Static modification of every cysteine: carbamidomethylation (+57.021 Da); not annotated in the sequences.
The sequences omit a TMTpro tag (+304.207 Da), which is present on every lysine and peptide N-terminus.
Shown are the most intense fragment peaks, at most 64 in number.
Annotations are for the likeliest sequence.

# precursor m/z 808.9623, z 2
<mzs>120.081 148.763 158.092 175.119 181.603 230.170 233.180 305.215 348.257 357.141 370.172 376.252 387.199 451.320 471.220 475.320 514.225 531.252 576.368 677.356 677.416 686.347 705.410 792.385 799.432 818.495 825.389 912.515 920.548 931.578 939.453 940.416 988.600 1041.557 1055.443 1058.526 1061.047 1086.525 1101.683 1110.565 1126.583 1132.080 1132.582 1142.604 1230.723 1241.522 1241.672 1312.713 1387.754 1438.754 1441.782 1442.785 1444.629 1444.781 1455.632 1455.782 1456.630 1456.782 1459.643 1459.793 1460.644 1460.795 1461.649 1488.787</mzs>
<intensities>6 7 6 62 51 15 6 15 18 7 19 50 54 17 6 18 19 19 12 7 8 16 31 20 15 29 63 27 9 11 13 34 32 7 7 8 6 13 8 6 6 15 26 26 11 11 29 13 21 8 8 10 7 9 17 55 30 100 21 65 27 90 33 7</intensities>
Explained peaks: 175.119 is y1 +R | 387.199 is y3 +PD | 686.347 is y6 +GIE | 799.432 is y7 +L | 912.515 is y8 +I | 1041.557 is y9 +E | 1142.604 is y10 +T | 1241.672 is y11 +V | 376.252 is b1 +A | 475.320 is b2 +V | 576.368 is b3 +T | 705.410 is b4 +E | 818.495 is b5 +I | 931.578 is b6 +L | 988.600 is b7 +G | 1101.683 is b8 +I | 1230.723 is b9 +E | 158.092 is y1-17 | 370.172 is y3-17 | 348.257 is a1 | 677.416 is a4 | 305.215 is cleaved tag
Interpretation: AVTEILGIEPDR
Posterior probability: 0.99
Runners-up: none
Elemental formula: C65[13C]7H122N16[15N]2O23
Explained intensity: 35%
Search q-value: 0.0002
Protein's organism: Mus musculus
Observed mass: 1615.910 Da
Termini: one end was not made by the enzyme

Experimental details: Species sampled: Mus musculus. Experimental condition: multiplex: pooled TMTpro-16plex channels of mixed experimental conditions. The digest was prepared with trypsin. Spectra were acquired by HCD fragmentation; the instrument was Orbitrap Eclipse.